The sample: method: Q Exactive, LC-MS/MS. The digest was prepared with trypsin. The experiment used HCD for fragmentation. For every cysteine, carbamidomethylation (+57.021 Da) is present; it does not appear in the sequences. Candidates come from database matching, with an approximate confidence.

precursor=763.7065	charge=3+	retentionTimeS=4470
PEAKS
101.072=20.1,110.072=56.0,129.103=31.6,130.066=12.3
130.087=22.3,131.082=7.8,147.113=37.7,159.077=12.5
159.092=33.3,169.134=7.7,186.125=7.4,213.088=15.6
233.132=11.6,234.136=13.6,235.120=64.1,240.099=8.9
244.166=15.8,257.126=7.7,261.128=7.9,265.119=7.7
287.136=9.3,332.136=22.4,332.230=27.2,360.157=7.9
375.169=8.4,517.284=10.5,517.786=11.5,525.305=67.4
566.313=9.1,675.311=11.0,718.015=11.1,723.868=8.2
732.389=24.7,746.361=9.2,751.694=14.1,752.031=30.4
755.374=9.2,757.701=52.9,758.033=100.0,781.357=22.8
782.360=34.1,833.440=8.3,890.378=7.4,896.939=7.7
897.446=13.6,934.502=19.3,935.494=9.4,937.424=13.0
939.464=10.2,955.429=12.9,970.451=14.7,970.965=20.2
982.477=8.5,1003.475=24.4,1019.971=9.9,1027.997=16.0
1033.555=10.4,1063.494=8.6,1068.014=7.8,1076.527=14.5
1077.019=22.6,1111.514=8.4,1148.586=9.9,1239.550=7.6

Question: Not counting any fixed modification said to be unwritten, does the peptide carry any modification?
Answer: Modifications to report: none.

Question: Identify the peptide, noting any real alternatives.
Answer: HPDFATTGQWDVTTERDGKK [99%]

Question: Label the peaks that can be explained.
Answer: 101.072 is immonium Q, 110.072 is immonium H, 129.103 is y1-H2O, 130.087 is y1-NH3, 131.082 is int(TG-CO), 147.113 is y1, 159.077 is int(TG), 159.092 is immonium W, 186.125 is int(GK), 213.088 is int(PD), 235.120 is b2, 287.136 is int(TGQ), 332.136 is b3-H2O, 332.230 is y3, 360.157 is int(PDF), 517.284 is y9 2+, 517.786 is y9 2+ isotope, 718.015 is y19 3+, 732.389 is y6, 757.701 is precursor-H2O 3+, 758.033 is precursor-NH3 3+, 833.440 is y7, 896.939 is y16 2+, 897.446 is y16 2+ isotope, 934.502 is y8, 937.424 is b9-H2O, 955.429 is b9, 970.451 is b17-H2O 2+, 1027.997 is y18 2+, 1033.555 is y9, 1063.494 is b19-NH3 2+, 1068.014 is y19-NH3 2+, 1076.527 is y19 2+, 1148.586 is y10